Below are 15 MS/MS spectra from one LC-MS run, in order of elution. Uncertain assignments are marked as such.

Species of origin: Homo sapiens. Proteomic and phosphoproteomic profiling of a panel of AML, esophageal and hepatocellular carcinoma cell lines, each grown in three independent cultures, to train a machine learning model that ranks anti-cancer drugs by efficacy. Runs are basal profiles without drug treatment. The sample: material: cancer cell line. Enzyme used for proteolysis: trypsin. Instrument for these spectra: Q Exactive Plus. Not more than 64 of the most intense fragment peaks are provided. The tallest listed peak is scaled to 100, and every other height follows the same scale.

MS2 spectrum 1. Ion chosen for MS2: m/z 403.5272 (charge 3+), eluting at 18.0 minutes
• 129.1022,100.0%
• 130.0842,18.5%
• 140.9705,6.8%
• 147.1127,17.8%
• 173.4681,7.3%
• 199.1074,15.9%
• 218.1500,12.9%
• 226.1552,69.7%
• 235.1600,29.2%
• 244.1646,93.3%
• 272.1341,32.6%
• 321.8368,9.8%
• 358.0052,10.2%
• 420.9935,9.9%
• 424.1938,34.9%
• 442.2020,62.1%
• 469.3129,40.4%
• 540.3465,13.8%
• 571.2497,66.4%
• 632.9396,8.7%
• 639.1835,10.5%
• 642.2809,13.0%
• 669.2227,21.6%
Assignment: RDS[Phospho]TEAPKPK (0.75); alternatively RDST[Phospho]EAPKPK (0.20)
The site of the modification is ambiguous.
Annotation (first sequence): y1 = 147.1127; y2 = 244.1646; y4 = 469.3129; y4^2+ = 235.1600; y5 = 540.3465; b2 = 272.1341; b5 = 669.2227; y1-H2O = 129.1022; y1-NH3 = 130.0842; y2-H2O = 226.1552; b4-H3PO4 = 442.2020; b5-H3PO4 = 571.2497; b6-H3PO4 = 642.2809

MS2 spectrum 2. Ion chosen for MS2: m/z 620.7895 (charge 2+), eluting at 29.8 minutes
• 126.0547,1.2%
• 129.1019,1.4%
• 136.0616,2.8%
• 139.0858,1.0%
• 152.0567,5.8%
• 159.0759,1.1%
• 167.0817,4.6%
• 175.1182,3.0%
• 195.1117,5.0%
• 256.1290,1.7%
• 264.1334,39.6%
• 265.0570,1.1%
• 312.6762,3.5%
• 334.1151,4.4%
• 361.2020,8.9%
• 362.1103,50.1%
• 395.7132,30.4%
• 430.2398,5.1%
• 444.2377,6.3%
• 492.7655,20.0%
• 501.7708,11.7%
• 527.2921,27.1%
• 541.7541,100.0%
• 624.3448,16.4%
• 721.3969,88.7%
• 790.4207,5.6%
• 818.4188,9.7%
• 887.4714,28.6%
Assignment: SAPPS[Phospho]PPPPGTR (0.99)
Modifications: phosphorylation on S5
Calculated monoisotopic mass: 1239.5649 Da
Precursor mass error: -0.4 ppm
Annotation: y1 = 175.1182; y4 = 430.2398; y5 = 527.2921; y6 = 624.3448; y6^2+ = 312.6762; y7 = 721.3969; y7^2+ = 361.2020; y10^2+ = 541.7541; b2 = 159.0759; b3 = 256.1290; y8-H3PO4 = 790.4207; y8-H3PO4^2+ = 395.7132; y9-H3PO4 = 887.4714; y9-H3PO4^2+ = 444.2377; y10-H3PO4^2+ = 492.7655; internal PP = 195.1117; internal PS[Phospho] = 265.0570; internal PPS[Phospho] = 362.1103

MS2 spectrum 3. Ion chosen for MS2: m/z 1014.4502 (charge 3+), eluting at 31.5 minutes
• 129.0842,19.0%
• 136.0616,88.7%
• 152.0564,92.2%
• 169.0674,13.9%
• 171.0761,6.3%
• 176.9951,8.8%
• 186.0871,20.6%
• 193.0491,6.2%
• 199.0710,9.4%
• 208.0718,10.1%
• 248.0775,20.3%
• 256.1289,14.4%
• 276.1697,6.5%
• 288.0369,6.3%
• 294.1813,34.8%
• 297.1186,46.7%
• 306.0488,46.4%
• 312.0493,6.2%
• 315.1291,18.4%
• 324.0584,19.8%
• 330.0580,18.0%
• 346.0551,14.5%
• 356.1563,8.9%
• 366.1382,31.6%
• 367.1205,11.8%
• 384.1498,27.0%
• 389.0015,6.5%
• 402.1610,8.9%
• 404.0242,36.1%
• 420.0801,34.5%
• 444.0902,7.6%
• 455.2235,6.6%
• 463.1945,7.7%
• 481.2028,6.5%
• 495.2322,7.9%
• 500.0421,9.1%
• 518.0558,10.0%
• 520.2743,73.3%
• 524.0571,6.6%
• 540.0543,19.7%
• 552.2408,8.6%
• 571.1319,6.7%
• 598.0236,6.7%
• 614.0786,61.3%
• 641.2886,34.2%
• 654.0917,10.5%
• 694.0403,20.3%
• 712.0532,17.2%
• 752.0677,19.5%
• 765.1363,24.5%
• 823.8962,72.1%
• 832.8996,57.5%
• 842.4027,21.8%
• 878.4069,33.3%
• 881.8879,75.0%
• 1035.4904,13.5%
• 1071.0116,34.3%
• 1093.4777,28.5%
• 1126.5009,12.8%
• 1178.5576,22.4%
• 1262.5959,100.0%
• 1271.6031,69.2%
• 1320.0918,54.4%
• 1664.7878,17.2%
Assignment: EGQSPASQAGTQHPPAQATAHSQSS[Phospho]PEFK (0.50); alternatively EGQSPASQAGTQHPPAQATAHS[Phospho]QSSPEFK (0.20); alternatively EGQSPASQAGTQHPPAQATAHSQS[Phospho]SPEFK (0.10); alternatively EGQSPASQAGTQHPPAQAT[Phospho]AHSQSSPEFK (0.10)
The site of the modification is ambiguous.
Annotation (first sequence): y2 = 294.1813; y4 = 520.2743; y16^2+ = 881.8879; y20^2+ = 1093.4777; b3 = 315.1291; b4 = 402.1610; y2-H2O = 276.1697; y12-H3PO4 = 1271.6031; y16-H3PO4 = 1664.7878; y16-H3PO4^2+ = 832.8996; b3-H2O = 297.1186; b4-H2O = 384.1498; b5-H2O = 481.2028; b6-H2O = 552.2408; internal SPA = 256.1289; internal PASQA = 455.2235

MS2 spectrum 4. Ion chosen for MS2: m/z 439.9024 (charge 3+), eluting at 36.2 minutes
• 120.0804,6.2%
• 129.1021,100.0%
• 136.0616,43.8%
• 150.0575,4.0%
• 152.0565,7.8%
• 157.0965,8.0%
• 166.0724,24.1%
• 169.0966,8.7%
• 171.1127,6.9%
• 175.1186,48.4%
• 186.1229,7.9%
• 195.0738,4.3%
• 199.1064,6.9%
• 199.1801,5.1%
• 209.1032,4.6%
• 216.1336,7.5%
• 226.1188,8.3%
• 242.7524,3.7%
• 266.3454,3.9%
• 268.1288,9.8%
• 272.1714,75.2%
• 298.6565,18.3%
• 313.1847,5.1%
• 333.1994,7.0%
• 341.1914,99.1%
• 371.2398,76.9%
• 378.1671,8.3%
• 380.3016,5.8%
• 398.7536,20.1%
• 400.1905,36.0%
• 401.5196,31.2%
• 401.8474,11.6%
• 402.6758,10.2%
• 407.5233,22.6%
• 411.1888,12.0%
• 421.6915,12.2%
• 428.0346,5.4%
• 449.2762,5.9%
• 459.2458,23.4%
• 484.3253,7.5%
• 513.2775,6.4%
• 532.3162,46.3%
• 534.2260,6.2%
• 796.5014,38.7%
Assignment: GVS[Phospho]PTPSKIPVR (0.95)
Modifications: phosphorylation on S3
Calculated monoisotopic mass: 1316.6854 Da
Precursor mass error: +0.0 ppm
Annotation: y1 = 175.1186; y3 = 371.2398; y3^2+ = 186.1229; y4 = 484.3253; y7 = 796.5014; y7^2+ = 398.7536; y8^2+ = 449.2762; b2 = 157.0965; y10-H3PO4^2+ = 532.3162; b3-H3PO4 = 226.1188; a2 = 129.1021; internal PT-CO = 171.1127; internal PT = 199.1064; internal SK = 216.1336; internal PSK = 313.1847

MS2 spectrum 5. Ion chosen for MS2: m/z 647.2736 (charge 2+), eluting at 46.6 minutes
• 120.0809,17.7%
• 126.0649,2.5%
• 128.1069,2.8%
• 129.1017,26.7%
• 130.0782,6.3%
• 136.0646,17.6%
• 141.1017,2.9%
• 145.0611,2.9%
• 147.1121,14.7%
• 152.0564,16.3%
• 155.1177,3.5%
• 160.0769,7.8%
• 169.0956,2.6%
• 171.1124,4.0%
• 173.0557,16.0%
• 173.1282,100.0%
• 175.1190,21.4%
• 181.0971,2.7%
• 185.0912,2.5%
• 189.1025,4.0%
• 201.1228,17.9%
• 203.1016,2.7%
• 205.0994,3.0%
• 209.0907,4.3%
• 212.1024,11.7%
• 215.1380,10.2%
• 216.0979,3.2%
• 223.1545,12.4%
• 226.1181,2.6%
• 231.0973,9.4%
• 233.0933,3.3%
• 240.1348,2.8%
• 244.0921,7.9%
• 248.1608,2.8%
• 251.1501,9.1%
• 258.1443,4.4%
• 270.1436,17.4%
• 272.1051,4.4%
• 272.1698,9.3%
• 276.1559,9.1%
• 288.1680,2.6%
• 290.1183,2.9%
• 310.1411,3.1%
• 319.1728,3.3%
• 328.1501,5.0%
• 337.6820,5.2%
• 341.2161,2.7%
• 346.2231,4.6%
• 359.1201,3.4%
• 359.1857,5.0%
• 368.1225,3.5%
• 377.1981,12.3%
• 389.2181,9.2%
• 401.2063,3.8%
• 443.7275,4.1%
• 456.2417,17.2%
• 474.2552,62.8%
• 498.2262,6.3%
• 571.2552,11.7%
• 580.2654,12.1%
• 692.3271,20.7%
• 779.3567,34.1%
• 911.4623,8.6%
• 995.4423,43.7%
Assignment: TVS[Phospho]FSSMPTEK (0.99)
Modifications: phosphorylation on S3
Calculated monoisotopic mass: 1292.5360 Da
Precursor mass error: -2.6 ppm
Annotation: y1 = 147.1121; y2 = 276.1559; y3 = 377.1981; y4 = 474.2552; y6 = 692.3271; y7 = 779.3567; b2 = 201.1228; b3 = 368.1225; y1-H2O = 129.1017; y2-H2O = 258.1443; y3-H2O = 359.1857; y4-H2O = 456.2417; y9-H3PO4 = 995.4423; y9-H3PO4^2+ = 498.2262; b3-H3PO4 = 270.1436; a2 = 173.1282; internal TE-CO = 203.1016; internal TE = 231.0973; internal PTE-H2O = 310.1411; internal PTE = 328.1501; imm F = 120.0809

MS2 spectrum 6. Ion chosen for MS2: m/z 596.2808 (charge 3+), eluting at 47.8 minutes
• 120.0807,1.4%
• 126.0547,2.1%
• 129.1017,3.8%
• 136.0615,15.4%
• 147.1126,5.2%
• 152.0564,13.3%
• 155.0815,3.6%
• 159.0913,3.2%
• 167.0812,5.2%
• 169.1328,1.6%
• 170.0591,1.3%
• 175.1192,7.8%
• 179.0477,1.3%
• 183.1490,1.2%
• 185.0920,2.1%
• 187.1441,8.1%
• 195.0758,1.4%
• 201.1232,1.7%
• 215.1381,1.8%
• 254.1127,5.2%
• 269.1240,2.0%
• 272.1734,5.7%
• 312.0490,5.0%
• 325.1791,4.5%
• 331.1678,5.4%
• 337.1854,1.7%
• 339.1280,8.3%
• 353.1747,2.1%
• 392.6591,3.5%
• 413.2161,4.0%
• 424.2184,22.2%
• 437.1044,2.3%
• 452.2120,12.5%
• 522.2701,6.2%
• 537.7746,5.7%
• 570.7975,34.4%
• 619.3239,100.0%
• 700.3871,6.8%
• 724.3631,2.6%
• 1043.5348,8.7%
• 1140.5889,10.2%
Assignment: DS[Phospho]PGIPPSANAHQLFR (0.90)
Modifications: phosphorylation on S2
Calculated monoisotopic mass: 1785.8199 Da
Precursor mass error: +0.3 ppm
Annotation: y1 = 175.1192; y5 = 700.3871; y9 = 1043.5348; y9^2+ = 522.2701; y10 = 1140.5889; y10^2+ = 570.7975; y11^2+ = 619.3239; b4 = 437.1044; b4-H3PO4 = 339.1280; b5-H3PO4 = 452.2120; internal PG = 155.0815; internal PS-H2O = 167.0812; internal PS = 185.0920; imm F = 120.0807

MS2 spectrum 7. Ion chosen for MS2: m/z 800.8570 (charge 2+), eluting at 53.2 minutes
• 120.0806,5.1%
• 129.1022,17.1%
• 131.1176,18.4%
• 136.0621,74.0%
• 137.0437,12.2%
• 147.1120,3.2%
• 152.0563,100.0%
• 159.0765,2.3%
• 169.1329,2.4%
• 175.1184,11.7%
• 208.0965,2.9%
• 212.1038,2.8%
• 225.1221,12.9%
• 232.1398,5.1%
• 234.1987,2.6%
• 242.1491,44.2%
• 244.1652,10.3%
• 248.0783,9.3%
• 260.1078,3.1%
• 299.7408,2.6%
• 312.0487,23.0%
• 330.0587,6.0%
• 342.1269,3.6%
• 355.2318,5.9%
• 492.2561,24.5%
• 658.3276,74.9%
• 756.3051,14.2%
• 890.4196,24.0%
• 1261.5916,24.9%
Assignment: LQLEETMPS[Phospho]PYGR (0.99)
Modifications: phosphorylation on S9
Calculated monoisotopic mass: 1599.7004 Da
Precursor mass error: -0.6 ppm
Annotation: y1 = 175.1184; y2 = 232.1398; y4 = 492.2561; y6 = 756.3051; b2 = 242.1491; b3 = 355.2318; y6-H3PO4 = 658.3276; y8-H3PO4 = 890.4196; y11-H3PO4 = 1261.5916; b2-NH3 = 225.1221

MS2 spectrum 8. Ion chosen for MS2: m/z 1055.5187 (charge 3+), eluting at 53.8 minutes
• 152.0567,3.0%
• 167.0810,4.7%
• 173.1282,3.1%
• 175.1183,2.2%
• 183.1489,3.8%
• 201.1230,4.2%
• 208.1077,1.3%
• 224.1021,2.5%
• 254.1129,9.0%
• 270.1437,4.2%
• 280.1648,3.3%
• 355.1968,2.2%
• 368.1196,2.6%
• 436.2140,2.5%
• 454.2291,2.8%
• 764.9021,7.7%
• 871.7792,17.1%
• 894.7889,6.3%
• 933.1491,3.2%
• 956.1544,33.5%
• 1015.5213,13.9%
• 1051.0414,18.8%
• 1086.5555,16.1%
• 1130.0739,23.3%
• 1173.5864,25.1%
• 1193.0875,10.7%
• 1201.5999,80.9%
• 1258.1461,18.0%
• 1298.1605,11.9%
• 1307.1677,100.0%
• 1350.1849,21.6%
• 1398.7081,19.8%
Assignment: SLS[Phospho]PSPLGSSAASTALERPSFLSQTGHGVSR (0.85)
Modifications: phosphorylation on S3
Calculated monoisotopic mass: 3163.5299 Da
Precursor mass error: +1.4 ppm
Annotation: y1 = 175.1183; y14^2+ = 764.9021; y19^2+ = 1015.5213; y20^2+ = 1051.0414; y21^2+ = 1086.5555; y22^2+ = 1130.0739; y23^2+ = 1173.5864; y26^2+ = 1307.1677; y28^3+ = 933.1491; b2 = 201.1230; b3 = 368.1196; y24-H2O^2+ = 1193.0875; y26-H2O^2+ = 1298.1605; b3-H3PO4 = 270.1437; b5-H3PO4 = 454.2291; a2 = 173.1282; internal SPLG = 355.1968

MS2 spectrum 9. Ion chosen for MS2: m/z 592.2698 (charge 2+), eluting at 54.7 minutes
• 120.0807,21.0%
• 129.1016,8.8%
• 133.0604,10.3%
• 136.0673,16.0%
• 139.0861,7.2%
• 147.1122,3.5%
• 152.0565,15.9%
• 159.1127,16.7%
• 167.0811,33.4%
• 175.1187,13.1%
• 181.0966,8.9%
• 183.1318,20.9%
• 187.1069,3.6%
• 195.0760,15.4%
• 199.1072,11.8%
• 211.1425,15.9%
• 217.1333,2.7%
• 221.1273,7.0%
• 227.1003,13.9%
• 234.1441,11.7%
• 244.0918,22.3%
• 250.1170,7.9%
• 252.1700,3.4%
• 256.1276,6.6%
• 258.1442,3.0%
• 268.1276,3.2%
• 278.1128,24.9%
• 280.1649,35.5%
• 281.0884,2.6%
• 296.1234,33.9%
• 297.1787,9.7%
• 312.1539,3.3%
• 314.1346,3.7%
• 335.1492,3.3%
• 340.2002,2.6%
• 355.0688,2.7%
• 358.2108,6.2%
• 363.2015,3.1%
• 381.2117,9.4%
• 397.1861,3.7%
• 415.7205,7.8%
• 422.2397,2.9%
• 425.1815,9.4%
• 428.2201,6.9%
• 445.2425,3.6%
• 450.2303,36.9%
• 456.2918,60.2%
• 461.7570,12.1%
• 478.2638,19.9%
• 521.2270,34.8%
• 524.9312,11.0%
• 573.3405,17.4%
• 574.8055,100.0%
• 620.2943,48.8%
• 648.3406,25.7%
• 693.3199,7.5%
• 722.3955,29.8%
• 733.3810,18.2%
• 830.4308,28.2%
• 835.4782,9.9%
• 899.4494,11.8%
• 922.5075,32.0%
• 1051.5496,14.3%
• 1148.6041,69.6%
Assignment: SVS[Phospho]PLVWC[Carbamidomethyl]R (0.99)
Modifications: phosphorylation on S3 and carbamidomethylation on C8
Calculated monoisotopic mass: 1182.5257 Da
Precursor mass error: -0.5 ppm
Annotation: y1 = 175.1187; y2 = 335.1492; y3 = 521.2270; y4 = 620.2943; y5 = 733.3810; y6 = 830.4308; y6^2+ = 415.7205; b2 = 187.1069; y7-H3PO4 = 899.4494; y7-H3PO4^2+ = 450.2303; b3-H3PO4 = 256.1276; a2 = 159.1127

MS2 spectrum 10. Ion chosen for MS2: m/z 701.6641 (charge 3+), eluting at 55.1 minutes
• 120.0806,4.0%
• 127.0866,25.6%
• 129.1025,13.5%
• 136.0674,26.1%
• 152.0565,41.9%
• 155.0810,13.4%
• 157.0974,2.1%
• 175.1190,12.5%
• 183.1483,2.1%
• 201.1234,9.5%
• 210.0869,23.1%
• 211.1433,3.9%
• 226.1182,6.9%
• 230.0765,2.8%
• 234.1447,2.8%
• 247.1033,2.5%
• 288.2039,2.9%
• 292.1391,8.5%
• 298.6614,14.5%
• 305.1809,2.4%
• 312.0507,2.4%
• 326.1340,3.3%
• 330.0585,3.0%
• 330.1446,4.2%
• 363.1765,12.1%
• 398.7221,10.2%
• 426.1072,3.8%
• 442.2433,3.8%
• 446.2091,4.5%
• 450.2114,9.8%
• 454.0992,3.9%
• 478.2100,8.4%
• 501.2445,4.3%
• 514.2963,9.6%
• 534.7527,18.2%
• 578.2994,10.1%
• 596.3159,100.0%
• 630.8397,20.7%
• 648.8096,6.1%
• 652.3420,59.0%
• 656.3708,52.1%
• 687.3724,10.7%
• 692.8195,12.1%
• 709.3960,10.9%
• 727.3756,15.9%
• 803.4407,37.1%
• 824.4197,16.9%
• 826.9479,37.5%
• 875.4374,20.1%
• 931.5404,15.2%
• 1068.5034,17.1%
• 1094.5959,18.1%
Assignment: IPSNFVS[Phospho]PEDLDIPGHASK (0.80); alternatively IPS[Phospho]NFVSPEDLDIPGHASK (0.15)
The site of the modification is ambiguous.
Annotation (first sequence): y2 = 234.1447; y3 = 305.1809; y4 = 442.2433; y6 = 596.3159; y6^2+ = 298.6614; y7 = 709.3960; y8 = 824.4197; b2 = 211.1433; y1-H2O = 129.1025; y6-H2O = 578.2994; b7-H3PO4 = 727.3756; b10-H3PO4 = 1068.5034; a2 = 183.1483; internal PGH = 292.1391; internal PGHA = 363.1765; internal PGHAS = 450.2114; imm F = 120.0806

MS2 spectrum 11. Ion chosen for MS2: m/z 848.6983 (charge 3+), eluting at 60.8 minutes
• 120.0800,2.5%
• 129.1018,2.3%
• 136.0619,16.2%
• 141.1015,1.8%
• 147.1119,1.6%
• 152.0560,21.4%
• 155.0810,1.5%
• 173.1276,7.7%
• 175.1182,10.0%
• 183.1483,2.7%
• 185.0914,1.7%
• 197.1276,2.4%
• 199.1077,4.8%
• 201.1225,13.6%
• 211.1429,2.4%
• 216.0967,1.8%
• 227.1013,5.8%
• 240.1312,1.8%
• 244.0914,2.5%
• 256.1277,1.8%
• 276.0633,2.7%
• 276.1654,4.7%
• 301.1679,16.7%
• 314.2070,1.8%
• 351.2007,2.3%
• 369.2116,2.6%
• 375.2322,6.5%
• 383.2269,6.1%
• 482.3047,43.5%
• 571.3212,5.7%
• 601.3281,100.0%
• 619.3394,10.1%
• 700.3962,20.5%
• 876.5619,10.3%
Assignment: SLLS[Phospho]VSSGMEGDNEDNEVPEVTR (0.50); alternatively SLLSVSS[Phospho]GMEGDNEDNEVPEVTR (0.20); alternatively SLLSVS[Phospho]SGMEGDNEDNEVPEVTR (0.20)
The site of the modification is ambiguous.
Annotation (first sequence): y1 = 175.1182; y2 = 276.1654; y3 = 375.2322; y5 = 601.3281; y5^2+ = 301.1679; y6 = 700.3962; b2 = 201.1225; b3 = 314.2070; b4-H3PO4 = 383.2269; a2 = 173.1276; internal VP = 197.1276; internal PE-CO = 199.1077; internal NE-CO = 216.0967; internal PE = 227.1013; internal NE = 244.0914

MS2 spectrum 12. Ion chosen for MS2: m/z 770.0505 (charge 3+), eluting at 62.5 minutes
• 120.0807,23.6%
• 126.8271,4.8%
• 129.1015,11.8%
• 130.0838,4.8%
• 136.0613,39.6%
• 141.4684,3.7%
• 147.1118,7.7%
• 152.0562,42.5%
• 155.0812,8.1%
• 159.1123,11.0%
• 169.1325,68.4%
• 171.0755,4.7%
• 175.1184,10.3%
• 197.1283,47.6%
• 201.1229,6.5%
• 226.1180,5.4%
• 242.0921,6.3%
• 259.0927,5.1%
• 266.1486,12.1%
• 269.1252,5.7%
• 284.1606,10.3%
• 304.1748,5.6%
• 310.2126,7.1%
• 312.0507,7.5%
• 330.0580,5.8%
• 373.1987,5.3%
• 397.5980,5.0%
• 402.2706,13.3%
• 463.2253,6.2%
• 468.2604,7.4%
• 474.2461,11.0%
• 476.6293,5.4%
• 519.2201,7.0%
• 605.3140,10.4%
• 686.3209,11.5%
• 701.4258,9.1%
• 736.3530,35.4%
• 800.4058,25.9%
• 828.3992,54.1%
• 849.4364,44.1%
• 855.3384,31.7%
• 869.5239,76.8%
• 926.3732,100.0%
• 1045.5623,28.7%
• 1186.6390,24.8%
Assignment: RFST[Phospho]PDAAPVSTEPAWLALAK (0.55); alternatively RFS[Phospho]TPDAAPVSTEPAWLALAK (0.45)
The site of the modification is ambiguous.
Annotation (first sequence): y1 = 147.1118; y4 = 402.2706; y6 = 701.4258; y8 = 869.5239; y11 = 1186.6390; b2 = 304.1748; b7 = 855.3384; b8 = 926.3732; y1-H2O = 129.1015; y1-NH3 = 130.0838; y2-NH3 = 201.1229; b3-H2O = 373.1987; b4-H3PO4 = 474.2461; b6-H3PO4 = 686.3209; b8-H3PO4 = 828.3992; b9-H3PO4^2+ = 463.2253; internal PV-CO = 169.1325; internal PV = 197.1283; internal PVS-H2O = 266.1486; internal PVS = 284.1606; internal PAWL = 468.2604; imm F = 120.0807

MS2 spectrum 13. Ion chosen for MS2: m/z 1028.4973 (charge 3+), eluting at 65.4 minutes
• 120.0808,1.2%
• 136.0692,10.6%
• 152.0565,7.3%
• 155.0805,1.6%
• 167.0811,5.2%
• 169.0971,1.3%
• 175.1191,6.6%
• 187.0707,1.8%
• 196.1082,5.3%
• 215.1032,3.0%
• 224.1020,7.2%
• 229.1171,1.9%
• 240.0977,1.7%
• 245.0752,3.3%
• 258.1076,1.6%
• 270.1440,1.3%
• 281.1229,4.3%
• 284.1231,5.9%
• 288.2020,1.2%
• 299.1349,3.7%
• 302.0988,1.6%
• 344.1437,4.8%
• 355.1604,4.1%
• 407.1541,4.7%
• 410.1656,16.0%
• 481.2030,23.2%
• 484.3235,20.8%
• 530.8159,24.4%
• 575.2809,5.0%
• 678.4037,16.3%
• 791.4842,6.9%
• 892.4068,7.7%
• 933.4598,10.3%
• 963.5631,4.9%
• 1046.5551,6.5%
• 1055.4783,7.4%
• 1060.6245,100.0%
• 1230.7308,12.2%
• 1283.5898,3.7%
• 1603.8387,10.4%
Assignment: GS[Phospho]PGEAPSNIYVEVEDEGLPATLGHPVLR (0.85); alternatively GSPGEAPS[Phospho]NIYVEVEDEGLPATLGHPVLR (0.15)
The site of the modification is ambiguous.
Modifications: phosphorylation on S2
Calculated monoisotopic mass: 3082.4649 Da
Precursor mass error: +1.7 ppm
Annotation (first sequence): y1 = 175.1191; y2 = 288.2020; y4 = 484.3235; y6 = 678.4037; y7 = 791.4842; y9 = 963.5631; y10 = 1060.6245; y10^2+ = 530.8159; y12 = 1230.7308; y15 = 1603.8387; b3-H3PO4 = 224.1020; b4-H3PO4 = 281.1229; b5-H3PO4 = 410.1656; b6-H3PO4 = 481.2030; b10-H3PO4 = 892.4068; b11-H3PO4 = 1055.4783; b13-H3PO4 = 1283.5898; internal PG = 155.0805; internal AP = 169.0971; internal GE = 187.0707; internal VE = 229.1171; internal GEA-H2O = 240.0977; internal ED = 245.0752; internal GEA = 258.1076; internal PAT = 270.1440; internal PGE = 284.1231; internal PSN = 299.1349; internal DEG = 302.0988; internal VED = 344.1437; internal PGEA = 355.1604; internal PSNIY = 575.2809

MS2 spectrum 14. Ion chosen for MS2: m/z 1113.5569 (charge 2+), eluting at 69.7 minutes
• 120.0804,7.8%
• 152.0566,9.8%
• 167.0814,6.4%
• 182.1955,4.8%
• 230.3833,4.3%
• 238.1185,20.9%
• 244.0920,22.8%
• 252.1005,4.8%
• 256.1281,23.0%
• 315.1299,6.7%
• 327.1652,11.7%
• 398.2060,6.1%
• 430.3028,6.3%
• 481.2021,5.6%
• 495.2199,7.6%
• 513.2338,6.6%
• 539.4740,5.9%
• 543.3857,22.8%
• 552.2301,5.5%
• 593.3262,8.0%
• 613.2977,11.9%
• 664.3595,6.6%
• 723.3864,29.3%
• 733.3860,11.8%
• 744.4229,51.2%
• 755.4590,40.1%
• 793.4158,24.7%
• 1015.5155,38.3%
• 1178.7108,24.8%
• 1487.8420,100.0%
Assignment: ADGAPSAAPPDGLLAS[Phospho]PDLGLLK (0.90)
Modifications: phosphorylation on S16
Calculated monoisotopic mass: 2225.0981 Da
Precursor mass error: +0.5 ppm
Annotation: y4 = 430.3028; y5 = 543.3857; y7 = 755.4590; y15^2+ = 793.4158; b3 = 244.0920; b4 = 315.1299; y12-H3PO4 = 1178.7108; y15-H3PO4 = 1487.8420; y15-H3PO4^2+ = 744.4229; b6-H2O = 481.2021; internal APS-H2O = 238.1185; internal APS = 256.1281; internal APSA = 327.1652; internal PPDGLL = 593.3262

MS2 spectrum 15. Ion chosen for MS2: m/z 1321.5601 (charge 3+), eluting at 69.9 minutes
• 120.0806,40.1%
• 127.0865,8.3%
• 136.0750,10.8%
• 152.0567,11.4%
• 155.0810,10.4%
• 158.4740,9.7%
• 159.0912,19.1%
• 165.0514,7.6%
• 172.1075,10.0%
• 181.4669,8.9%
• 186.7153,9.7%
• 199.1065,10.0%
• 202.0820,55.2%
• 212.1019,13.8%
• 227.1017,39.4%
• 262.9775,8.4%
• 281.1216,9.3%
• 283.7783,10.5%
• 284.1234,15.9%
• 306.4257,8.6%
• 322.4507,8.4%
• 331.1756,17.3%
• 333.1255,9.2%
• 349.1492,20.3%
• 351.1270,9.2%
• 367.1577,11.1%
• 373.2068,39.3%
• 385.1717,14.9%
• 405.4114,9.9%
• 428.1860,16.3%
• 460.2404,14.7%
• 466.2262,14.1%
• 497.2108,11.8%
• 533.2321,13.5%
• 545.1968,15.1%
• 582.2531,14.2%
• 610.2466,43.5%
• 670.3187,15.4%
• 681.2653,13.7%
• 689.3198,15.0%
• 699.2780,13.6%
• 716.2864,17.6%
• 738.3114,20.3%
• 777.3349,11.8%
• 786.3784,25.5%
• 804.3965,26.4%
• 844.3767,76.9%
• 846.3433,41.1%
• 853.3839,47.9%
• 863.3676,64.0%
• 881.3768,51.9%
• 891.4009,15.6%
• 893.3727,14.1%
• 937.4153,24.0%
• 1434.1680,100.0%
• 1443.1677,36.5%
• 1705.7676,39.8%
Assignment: SNFSSGPGFPEYGYPADTVWPAMEQVS[Phospho]SRPT[Phospho]SPEK (0.25); alternatively SNFSSGPGFPEYGYPADTVWPAMEQVSS[Phospho]RPT[Phospho]SPEK (0.10); alternatively SNFSSGPGFPEYGYPADTVWPAMEQVS[Phospho]S[Phospho]RPTSPEK (0.10); alternatively SNFSSGPGFPEYGYPADTVWPAMEQVS[Phospho]SRPTS[Phospho]PEK (0.10)
The site of the modification is ambiguous.
Annotation (first sequence): y3 = 373.2068; y4 = 460.2404; y6 = 738.3114; b2 = 202.0820; b3 = 349.1492; b9 = 881.3768; y15-H3PO4 = 1705.7676; y15-H3PO4^2+ = 853.3839; y15-H2O^2+ = 893.3727; b9-H2O = 863.3676; internal GPG = 212.1019; internal PAD = 284.1234; internal PADT = 385.1717; internal PEYGY = 610.2466; internal PADTVW = 670.3187; imm F = 120.0806; imm Y = 136.0750; imm W = 159.0912